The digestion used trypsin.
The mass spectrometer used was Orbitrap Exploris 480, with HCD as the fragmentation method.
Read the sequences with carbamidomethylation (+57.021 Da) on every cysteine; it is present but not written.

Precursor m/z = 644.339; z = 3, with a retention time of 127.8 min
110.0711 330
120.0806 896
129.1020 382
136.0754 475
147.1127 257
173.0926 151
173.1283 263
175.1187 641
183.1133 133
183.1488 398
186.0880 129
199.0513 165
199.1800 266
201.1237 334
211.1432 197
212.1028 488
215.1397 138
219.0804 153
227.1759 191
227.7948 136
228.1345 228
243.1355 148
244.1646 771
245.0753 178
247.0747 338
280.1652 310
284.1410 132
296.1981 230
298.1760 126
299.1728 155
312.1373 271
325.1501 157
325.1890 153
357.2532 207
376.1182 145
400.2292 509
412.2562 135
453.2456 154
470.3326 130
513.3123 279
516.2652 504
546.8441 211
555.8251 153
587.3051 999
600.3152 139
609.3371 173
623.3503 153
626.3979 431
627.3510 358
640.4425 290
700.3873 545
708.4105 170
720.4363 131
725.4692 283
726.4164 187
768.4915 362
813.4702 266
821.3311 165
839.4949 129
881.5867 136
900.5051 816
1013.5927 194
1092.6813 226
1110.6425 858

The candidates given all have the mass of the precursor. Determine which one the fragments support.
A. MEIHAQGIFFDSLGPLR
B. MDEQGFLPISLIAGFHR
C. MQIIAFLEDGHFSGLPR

MDEQGFLPISLIAGFHR, option B.

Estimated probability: 90%
Ions assigned:
110.0711	imm. H
120.0806	imm. F
175.1187	y1+
219.0804	a2+
247.0747	b2+
280.1652	int. PIS-H2O
298.1760	int. PIS
376.1182	b3+
516.2652	y4+
555.8251	y10++
587.3051	y5+
700.3873	y6+
813.4702	y7+
900.5051	y8+
1013.5927	y9+
1110.6425	y10+